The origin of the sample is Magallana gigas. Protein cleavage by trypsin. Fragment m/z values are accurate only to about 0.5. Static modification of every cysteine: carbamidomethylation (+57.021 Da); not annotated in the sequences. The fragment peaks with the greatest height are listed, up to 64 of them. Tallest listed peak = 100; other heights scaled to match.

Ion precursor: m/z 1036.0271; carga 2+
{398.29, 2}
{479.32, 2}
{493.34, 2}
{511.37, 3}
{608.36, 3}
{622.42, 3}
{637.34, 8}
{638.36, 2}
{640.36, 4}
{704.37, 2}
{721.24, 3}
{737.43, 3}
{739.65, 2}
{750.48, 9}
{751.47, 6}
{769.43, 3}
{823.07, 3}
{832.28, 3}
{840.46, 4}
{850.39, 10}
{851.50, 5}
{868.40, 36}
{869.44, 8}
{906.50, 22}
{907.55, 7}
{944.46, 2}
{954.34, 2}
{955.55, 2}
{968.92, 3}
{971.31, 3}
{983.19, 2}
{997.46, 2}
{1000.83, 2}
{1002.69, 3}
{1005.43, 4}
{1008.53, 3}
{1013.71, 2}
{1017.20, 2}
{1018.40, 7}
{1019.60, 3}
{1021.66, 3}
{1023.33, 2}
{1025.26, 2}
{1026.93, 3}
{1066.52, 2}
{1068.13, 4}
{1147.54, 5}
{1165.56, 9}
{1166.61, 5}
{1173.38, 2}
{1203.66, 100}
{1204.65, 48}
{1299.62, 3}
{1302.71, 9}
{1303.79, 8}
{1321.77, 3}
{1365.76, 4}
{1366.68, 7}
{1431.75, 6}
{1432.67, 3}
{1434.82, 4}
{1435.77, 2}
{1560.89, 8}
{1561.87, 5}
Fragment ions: y7 (637.34) | y8 (750.48) | y10 (906.50) | y13 (1203.66) | y14 (1302.71) | y15 (1431.75) | y16 (1560.89) | b4 (398.29) | b5 (511.37) | b6 (640.36) | b7 (769.43) | b8 (868.40) | b10 (1066.52) | b11 (1165.56) | b13 (1321.77) | b14 (1434.82) | b6-H2O (622.42) | b8-H2O (850.39) | b11-H2O (1147.54) | a8 (840.46) | y7 M+1 (638.36) | b8 M+1 (869.44) | y10 M+1 (907.55) | b11 M+1 (1166.61) | y13 M+1 (1204.65) | y15 M+1 (1432.67) | b14 M+1 (1435.77)
Match: GPQDIEEVPTVGVIGSGGGFR (almost certain)
Precursor mass error: +0.7 ppm | Share of listed intensity explained: 73% | Bonds covered: 9 of 20 | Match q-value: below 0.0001 | Measured neutral mass: 2070.040 Da | Order not fixed by the main ion series: G1-D4, P9-T10, G12-V13, G15-R21